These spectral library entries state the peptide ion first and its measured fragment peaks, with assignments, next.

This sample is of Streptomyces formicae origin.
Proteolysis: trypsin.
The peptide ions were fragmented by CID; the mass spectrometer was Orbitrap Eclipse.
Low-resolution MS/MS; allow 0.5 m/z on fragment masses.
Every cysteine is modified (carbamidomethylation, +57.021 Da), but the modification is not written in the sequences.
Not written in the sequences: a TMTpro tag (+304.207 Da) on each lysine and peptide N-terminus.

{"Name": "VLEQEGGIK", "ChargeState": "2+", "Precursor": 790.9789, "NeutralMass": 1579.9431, "peak_list": [[305.20,9],[376.27,21,"a1"],[404.28,46,"b1"],[451.35,73,"y1"],[517.44,33,"b2"],[522.29,5],[564.40,16,"y2"],[621.45,17,"y3"],[646.41,44,"b3"],[647.39,7,"b3 13C"],[653.35,9],[678.47,66,"y4"],[679.17,6],[700.82,6],[720.92,7],[724.50,6],[738.33,11],[755.47,8],[755.90,22],[756.33,12],[761.65,7],[764.50,13],[765.01,36],[770.17,9],[773.06,27],[774.50,23,"b4"],[775.41,7,"b4 13C"],[776.67,6],[778.53,8],[778.91,5],[779.25,6],[781.96,29,"prec-H2O²⁺"],[782.57,22],[807.53,20,"y5"],[903.58,55,"b5"],[904.50,13,"b5 13C"],[918.47,14,"y6-NH3"],[935.56,40,"y6"],[960.51,14,"b6"],[961.58,7,"b6 13C"],[966.08,7],[1017.60,26,"b7"],[1046.62,12,"y7-H2O"],[1064.62,42,"y7"],[1065.56,6,"y7 13C"],[1102.65,7,"a8"],[1130.63,74,"b8"],[1131.62,17,"b8 13C"],[1177.68,100,"y8"],[1178.68,20,"y8 13C"],[1276.71,12],[1349.83,8],[1351.76,23],[1403.77,6],[1405.79,6],[1419.88,31],[1420.48,7],[1420.81,99],[1421.83,33],[1422.85,42],[1423.81,84],[1424.85,50],[1425.82,53],[1426.87,46]]}
Posterior probability: 0.99

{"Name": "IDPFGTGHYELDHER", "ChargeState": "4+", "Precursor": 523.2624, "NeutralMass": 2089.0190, "peak_list": [[217.12,2],[221.09,1],[245.13,1],[315.64,4],[316.15,1],[323.22,6],[335.22,1],[366.81,1],[375.28,1],[385.82,1],[389.20,2],[417.67,1],[418.33,4,"b1"],[438.53,3],[438.89,2],[441.23,2,"y3"],[462.82,1],[473.61,3],[481.34,1],[483.32,1],[487.71,2],[488.13,3],[488.63,100],[495.15,1],[513.84,7],[514.39,19,"y13-NH3³⁺ or y13-H2O³⁺"],[533.32,23,"b2"],[534.30,4,"b2 13C"],[549.78,1],[550.45,1],[552.28,1],[558.19,2],[558.71,2],[559.21,1],[559.72,2],[578.32,4,"y9²⁺"],[578.79,1],[628.73,3,"y10²⁺"],[629.23,3],[629.72,1],[630.34,16,"b3"],[631.31,4,"b3 13C"],[648.32,5],[648.86,3],[657.24,35,"y11²⁺"],[657.78,31],[658.42,5],[711.67,1],[721.76,1],[724.45,5],[730.79,5,"y12²⁺"],[731.27,7],[731.79,4],[770.29,1],[777.42,1],[779.27,1],[779.71,2]]}
Posterior probability: 0.99

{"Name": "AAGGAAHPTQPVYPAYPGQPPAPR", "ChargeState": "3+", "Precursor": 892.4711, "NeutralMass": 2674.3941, "peak_list": [[309.09,4],[420.68,10,"b7²⁺"],[510.71,5],[519.73,10,"b9²⁺"],[520.29,5],[537.12,5],[537.49,5,"y5"],[561.10,4],[561.69,6],[569.80,6],[574.76,30],[575.40,10],[583.82,47,"b10²⁺"],[584.35,11],[632.39,12,"b5"],[667.77,5],[672.82,4,"b12-H2O²⁺"],[681.81,29,"b12²⁺"],[682.35,11],[686.32,4],[703.44,30,"b6"],[749.47,14],[754.33,4,"b13-H2O²⁺"],[754.80,5],[755.43,5,"y14²⁺"],[763.34,62,"b13²⁺"],[763.89,29],[812.48,9],[819.45,38,"y8"],[820.46,7,"y8 13C"],[839.65,4],[840.50,57,"b7"],[841.43,11,"b7 13C"],[847.42,8,"b15²⁺"],[847.87,5],[870.49,6],[874.29,12],[874.66,9],[880.65,4],[909.35,4],[909.74,4],[918.48,16,"y17²⁺"],[918.91,8],[928.93,13,"b16²⁺"],[929.39,7],[982.43,4,"y9"],[1053.50,4,"y10"],[1069.99,7,"b19²⁺"],[1070.56,12],[1150.58,100,"y11"],[1151.58,42,"y11 13C"],[1166.61,8,"b10"],[1258.54,6],[1259.56,8],[1260.05,9],[1260.57,14],[1261.16,6],[1313.65,31,"y12"],[1314.64,12,"y12 13C"],[1509.82,63,"y14"],[1510.79,35,"y14 13C"],[1637.87,4,"y15"],[1738.73,4],[1836.90,5]]}
Posterior probability: 0.99

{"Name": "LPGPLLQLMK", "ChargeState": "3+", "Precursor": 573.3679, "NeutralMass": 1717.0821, "peak_list": [[215.16,7],[216.18,4],[242.07,5],[274.17,24],[305.25,4],[309.24,6],[335.23,7],[337.30,4],[377.80,4],[388.34,4],[391.70,20,"b5²⁺"],[392.20,7],[403.21,4],[412.26,13,"y4²⁺"],[418.32,48,"b1"],[419.34,4,"b1 13C"],[426.29,7],[430.23,5],[439.28,4,"b6-H2O²⁺"],[447.76,4],[448.30,76,"b6²⁺"],[448.80,21],[450.26,4],[451.35,72,"y1"],[452.31,11,"y1 13C"],[457.35,4],[459.16,4],[460.18,5],[468.79,6,"y5²⁺"],[480.30,9],[499.35,28],[500.27,10],[510.31,16],[512.30,75,"b7²⁺"],[512.87,28],[516.86,19],[529.18,9],[537.29,13],[538.38,23],[545.20,6],[547.41,6],[555.28,95],[556.35,19],[559.87,7,"b8-H2O²⁺"],[560.37,11],[561.46,11],[564.40,33,"y2-H2O"],[567.37,5],[582.36,100,"y2"],[583.38,16,"y2 13C"],[606.37,32],[607.25,9],[633.86,4],[634.45,47,"b9²⁺"],[634.93,22],[695.49,22,"y3"],[696.52,6,"y3 13C"],[719.41,6],[782.61,17,"b5"],[783.56,5,"b5 13C"],[823.43,4,"y4"],[859.50,4],[895.61,14,"b6"],[1023.62,6,"b7"]]}
Posterior probability: 0.99

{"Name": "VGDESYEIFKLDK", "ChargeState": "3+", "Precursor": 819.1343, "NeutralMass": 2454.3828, "peak_list": [[404.23,7,"b1"],[451.38,31,"y1"],[452.32,4,"y1 13C"],[522.33,4],[556.32,8,"y4²⁺"],[566.25,14,"y2"],[576.29,18,"b3"],[629.84,7],[630.15,4,"y5²⁺"],[679.47,18,"y3"],[686.33,7],[686.83,4,"y6²⁺"],[705.38,5,"b4"],[766.62,11],[769.77,4],[770.29,4],[784.21,18],[792.84,13],[794.52,4],[801.42,5],[875.96,5],[876.38,5,"y9²⁺"],[888.92,19,"b10²⁺"],[889.44,17],[916.46,6],[917.35,5],[940.48,18,"y10²⁺"],[941.04,10],[945.47,21,"b11²⁺"],[945.99,12],[955.53,4,"b6"],[1003.00,41,"b12²⁺"],[1003.51,30],[1003.89,4],[1026.56,17,"y12²⁺"],[1027.03,13],[1076.06,5],[1076.53,4],[1084.49,11,"b7"],[1085.58,4,"b7 13C"],[1104.68,5],[1112.59,6],[1113.57,23],[1114.12,14],[1141.09,5],[1141.66,10],[1142.10,8],[1142.62,5],[1147.56,7],[1148.06,33],[1148.56,41],[1149.06,40],[1149.57,57],[1150.07,62],[1150.57,99],[1151.09,100],[1151.62,36],[1164.04,5],[1164.64,6],[1197.66,8,"b8"],[1201.57,4],[1207.62,5],[1258.81,6,"y5"],[1344.64,6,"b9"]]}
Posterior probability: 0.99

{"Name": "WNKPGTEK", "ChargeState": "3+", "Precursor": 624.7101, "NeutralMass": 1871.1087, "peak_list": [[230.13,3],[305.15,2],[451.26,5,"y1"],[463.35,1],[491.24,7,"b1"],[505.32,3],[505.77,2],[518.74,2],[519.34,45,"b3²⁺"],[519.85,11],[547.29,1],[548.55,1],[567.92,2],[580.33,2,"y2"],[589.82,1],[596.34,2,"b5²⁺"],[596.94,2],[598.49,2],[602.89,1],[605.45,4,"b2"],[606.39,2],[609.96,1],[612.82,1],[618.62,4],[619.00,7,"prec-H2O³⁺"],[634.39,4,"y6²⁺"],[646.86,2],[681.25,1],[681.61,2],[682.81,2],[683.32,1],[691.53,19,"y7²⁺"],[711.48,10,"b7²⁺"],[720.30,2],[738.42,2,"y4"],[784.51,5],[785.21,1],[821.94,17],[822.45,8],[835.48,29,"y5"],[836.46,7,"y5 13C"],[848.95,5],[849.46,7],[850.01,7],[850.53,3],[855.93,4],[856.50,36],[857.02,27],[857.50,15],[857.98,95],[858.46,100],[858.94,35],[859.43,37],[859.94,12],[871.84,7],[872.41,3],[872.78,4],[1037.67,2],[1551.80,1],[1557.85,4],[1558.47,1],[1558.84,1],[1559.78,2],[1563.86,1]]}
Posterior probability: 0.99